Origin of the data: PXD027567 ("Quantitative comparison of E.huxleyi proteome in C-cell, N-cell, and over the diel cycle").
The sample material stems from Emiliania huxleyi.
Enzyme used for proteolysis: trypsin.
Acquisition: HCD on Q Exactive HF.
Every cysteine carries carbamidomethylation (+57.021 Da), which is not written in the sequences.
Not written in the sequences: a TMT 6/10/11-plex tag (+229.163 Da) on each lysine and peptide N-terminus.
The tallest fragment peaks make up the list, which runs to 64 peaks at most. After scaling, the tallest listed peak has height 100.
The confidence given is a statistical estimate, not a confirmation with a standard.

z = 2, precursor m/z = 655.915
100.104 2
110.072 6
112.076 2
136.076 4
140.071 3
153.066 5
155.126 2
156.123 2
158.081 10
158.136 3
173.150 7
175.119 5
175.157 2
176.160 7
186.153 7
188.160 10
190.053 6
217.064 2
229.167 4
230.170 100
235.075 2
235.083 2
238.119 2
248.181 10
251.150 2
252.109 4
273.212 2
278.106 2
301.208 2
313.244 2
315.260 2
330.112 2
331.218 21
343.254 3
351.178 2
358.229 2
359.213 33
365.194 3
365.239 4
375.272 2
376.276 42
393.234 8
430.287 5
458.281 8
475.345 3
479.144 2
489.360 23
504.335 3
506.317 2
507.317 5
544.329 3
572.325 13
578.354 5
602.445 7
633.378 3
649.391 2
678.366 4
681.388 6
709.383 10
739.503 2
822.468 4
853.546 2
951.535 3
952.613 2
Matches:
* EVNHILK, 0.99
Intensity explained: 63% | Backbone bonds with an ion: 6 of 6 | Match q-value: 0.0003 | Observed mass: 1309.815 Da
Peaks accounted for:
100.104 2 none
110.072 6 immonium H
112.076 2 none
136.076 4 none
140.071 3 none
153.066 5 none
155.126 2 none
156.123 2 none
158.081 10 none
158.136 3 none
173.150 7 none
175.119 5 none
175.157 2 none
176.160 7 none
186.153 7 none
188.160 10 none
190.053 6 none
217.064 2 none
229.167 4 none
230.170 100 tag ion
235.075 2 none
235.083 2 none
238.119 2 none
248.181 10 none
251.150 2 none
252.109 4 none
273.212 2 none
278.106 2 none
301.208 2 none
313.244 2 none
315.260 2 none
330.112 2 none
331.218 21 a1
343.254 3 none
351.178 2 int. VNH
358.229 2 none
359.213 33 b1
365.194 3 int. NHI
365.239 4 none
375.272 2 none
376.276 42 y1
393.234 8 none
430.287 5 a2
458.281 8 b2
475.345 3 none
479.144 2 none
489.360 23 y2
504.335 3 none
506.317 2 none
507.317 5 none
544.329 3 a3
572.325 13 b3
578.354 5 none
602.445 7 y3
633.378 3 none
649.391 2 none
678.366 4 none
681.388 6 a4
709.383 10 b4
739.503 2 y4
822.468 4 b5
853.546 2 y5
951.535 3 none
952.613 2 y6